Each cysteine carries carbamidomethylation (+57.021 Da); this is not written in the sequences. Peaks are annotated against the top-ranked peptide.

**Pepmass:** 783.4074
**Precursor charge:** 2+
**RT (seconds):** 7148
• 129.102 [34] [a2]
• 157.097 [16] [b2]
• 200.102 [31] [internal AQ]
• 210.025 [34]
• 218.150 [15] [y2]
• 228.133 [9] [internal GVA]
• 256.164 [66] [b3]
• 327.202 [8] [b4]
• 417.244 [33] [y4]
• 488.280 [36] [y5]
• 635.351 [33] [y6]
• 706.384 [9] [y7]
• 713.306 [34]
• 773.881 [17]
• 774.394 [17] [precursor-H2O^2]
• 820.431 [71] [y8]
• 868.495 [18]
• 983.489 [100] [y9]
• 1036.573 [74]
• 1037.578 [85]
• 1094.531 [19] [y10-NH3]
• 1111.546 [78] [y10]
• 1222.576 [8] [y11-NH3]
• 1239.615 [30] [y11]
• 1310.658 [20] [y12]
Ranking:
1) VGVAQQYNAFAAQAK (near certain, 99%)
Formula: C70H108N20O21 | Monoisotopic mass: 1564.7998 Da | Bonds covered: 11 of 14 | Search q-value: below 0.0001 | Protein match: DUF4197 domain-containing protein (PP_1518, Q88MQ2) | Protein positions: 161-175 | Protein's organism: Pseudomonas putida | Observed mass: 1564.800 Da | Order not fixed by the main ion series: V1-G2, A12-Q13, A14-K15

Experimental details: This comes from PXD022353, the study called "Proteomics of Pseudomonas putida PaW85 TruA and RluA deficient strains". Material from Pseudomonas putida KT2440 was analysed. Sample conditions: strain: PaW85 (KT2440 isogenic); material: whole cells; genotype: truA deletion; medium: M9 glucose + casamino acids; time: mid-log phase. enzyme=trypsin. Spectra from LTQ Orbitrap XL.